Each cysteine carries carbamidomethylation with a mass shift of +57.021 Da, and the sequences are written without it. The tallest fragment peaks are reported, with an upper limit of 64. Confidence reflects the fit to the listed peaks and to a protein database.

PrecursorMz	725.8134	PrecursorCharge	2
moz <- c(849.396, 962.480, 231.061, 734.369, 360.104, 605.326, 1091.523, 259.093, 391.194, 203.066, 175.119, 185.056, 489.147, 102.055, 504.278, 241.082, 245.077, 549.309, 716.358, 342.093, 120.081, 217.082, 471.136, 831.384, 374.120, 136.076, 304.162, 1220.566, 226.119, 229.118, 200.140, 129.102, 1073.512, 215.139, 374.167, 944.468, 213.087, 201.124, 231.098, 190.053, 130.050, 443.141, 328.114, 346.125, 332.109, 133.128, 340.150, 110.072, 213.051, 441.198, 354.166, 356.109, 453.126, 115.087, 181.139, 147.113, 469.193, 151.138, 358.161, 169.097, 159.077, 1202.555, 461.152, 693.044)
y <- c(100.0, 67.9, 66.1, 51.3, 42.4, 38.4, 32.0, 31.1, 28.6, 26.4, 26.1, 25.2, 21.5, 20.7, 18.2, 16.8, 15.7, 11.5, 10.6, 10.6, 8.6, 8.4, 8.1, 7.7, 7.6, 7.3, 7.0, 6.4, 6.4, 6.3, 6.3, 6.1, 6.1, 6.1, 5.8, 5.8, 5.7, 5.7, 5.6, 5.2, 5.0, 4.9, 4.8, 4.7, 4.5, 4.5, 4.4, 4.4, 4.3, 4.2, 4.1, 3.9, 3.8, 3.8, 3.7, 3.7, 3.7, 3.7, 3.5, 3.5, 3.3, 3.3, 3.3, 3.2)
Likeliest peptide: DDEELDETLSER (0.99)
Molecular formula: C57H91N15O29
Precursor mass error: +1.1 ppm
Intensity explained: 85%
Organism: Homo sapiens
Precursor neutral mass: 1449.612 Da
Fragment annotation: 849.396 is y7, 962.480 is y8, 231.061 is b2, 734.369 is y6, 360.104 is b3, 605.326 is y5, 1091.523 is y9, 259.093 is EE internal, 391.194 is y3, 203.066 is a2, 175.119 is y1, 489.147 is b4, 102.055 is imm E, 504.278 is y4, 241.082 is EE-H2O internal, 245.077 is DE internal, 716.358 is y6-H2O, 342.093 is b3-H2O, 217.082 is SE internal, 471.136 is b4-H2O, 831.384 is y7-H2O, 374.120 is DEE internal, 304.162 is y2, 1220.566 is y10, 229.118 is LD internal, 1073.512 is y9-H2O, 215.139 is TL internal, 374.167 is y3-NH3, 944.468 is y8-H2O, 213.087 is ET-H2O internal, 201.124 is LS internal, 231.098 is ET internal, 328.114 is DET-H2O internal, 346.125 is DET internal, 332.109 is a3, 340.150 is ELD-H2O internal, 213.051 is b2-H2O, 356.109 is DEE-H2O internal, 358.161 is ELD internal, 1202.555 is y10-H2O, 461.152 is a4

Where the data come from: The sample originates from Homo sapiens. Experimental condition: material: T lymphocyte nuclei; extract: TiO2 phosphopeptide enrichment; silac mix: resting vs IL-2 stimulated 5 min. Fragmentation type: HCD.